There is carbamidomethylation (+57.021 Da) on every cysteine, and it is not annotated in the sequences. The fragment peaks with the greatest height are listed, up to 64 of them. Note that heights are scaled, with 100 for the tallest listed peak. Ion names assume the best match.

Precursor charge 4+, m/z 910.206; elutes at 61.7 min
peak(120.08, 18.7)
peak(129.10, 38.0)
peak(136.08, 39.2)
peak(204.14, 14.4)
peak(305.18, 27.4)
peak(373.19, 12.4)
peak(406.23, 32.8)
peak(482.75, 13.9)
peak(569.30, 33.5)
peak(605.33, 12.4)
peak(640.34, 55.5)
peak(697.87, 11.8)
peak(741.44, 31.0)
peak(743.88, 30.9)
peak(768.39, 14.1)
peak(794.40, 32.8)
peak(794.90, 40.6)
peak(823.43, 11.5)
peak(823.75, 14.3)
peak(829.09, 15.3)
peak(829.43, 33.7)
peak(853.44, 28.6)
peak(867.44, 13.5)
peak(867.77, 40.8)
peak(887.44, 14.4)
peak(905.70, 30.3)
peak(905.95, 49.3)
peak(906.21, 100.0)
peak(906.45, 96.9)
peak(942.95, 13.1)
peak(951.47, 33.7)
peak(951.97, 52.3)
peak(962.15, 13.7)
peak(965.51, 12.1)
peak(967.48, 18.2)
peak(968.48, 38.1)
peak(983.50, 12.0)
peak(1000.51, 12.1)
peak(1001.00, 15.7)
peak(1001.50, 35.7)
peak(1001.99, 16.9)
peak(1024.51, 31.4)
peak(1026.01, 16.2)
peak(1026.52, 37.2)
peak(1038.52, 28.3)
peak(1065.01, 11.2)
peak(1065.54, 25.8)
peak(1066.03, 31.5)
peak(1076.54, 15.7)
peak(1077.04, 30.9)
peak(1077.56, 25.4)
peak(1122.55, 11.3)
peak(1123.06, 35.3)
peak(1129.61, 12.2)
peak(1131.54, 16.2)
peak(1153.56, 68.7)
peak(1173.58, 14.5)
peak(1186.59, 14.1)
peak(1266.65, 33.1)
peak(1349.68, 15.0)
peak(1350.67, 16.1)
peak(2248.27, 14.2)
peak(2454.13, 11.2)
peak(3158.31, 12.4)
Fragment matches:
906.21,p-NH3++++ iso1
906.45,p-NH3++++ iso2
1153.56,y11+
640.34,y6+
951.97,b15++ iso1
905.95,p-NH3++++
867.77,b21+++ iso1
794.90,b13++ iso1
136.08,Y immonium
129.10,y1-H2O+
1001.50,b16++ iso1
951.47,b15++
829.43,b20+++ iso1
569.30,y5+
1266.65,y12+
406.23,y4+
794.40,b13++
743.88,b12++
1077.04,y19++ iso1
905.70,p-H2O++++
853.44,y8+
1038.52,y10+
305.18,y3+
120.08,F immonium
967.48,y9+
1026.01,y18++
1001.00,b16++
1076.54,y19++
829.09,b20+++
1349.68,b11+
1173.58,y21++
204.14,y2+
887.44,b14++
768.39,b6+
1186.59,b19++
482.75,b8-H2O++
867.44,b21+++
942.95,b15-NH3++
605.33,b5+
1129.61,b9+
965.51,b8-NH3+
697.87,y13++
1122.55,b18++
1065.01,b17++
Top hit: RMGFLYLTFYGHTWQVQDKIDANNVAYTTGK [very high, 99%]
Mods: none
Calculated mass: 3636.7824 Da
Intensity explained: 76%
Protein match: Gamma-butyrobetaine dioxygenase (BBOX1, O75936)
Protein positions: 168-198
Organism: Homo sapiens
Measured neutral mass: 3636.795 Da
Order not fixed by the main ion series: R1-L5, L7-F9, N24-V25, G30-K31

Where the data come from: The material is from Homo sapiens. Enzyme used for proteolysis: trypsin. Precursors were fragmented using HCD.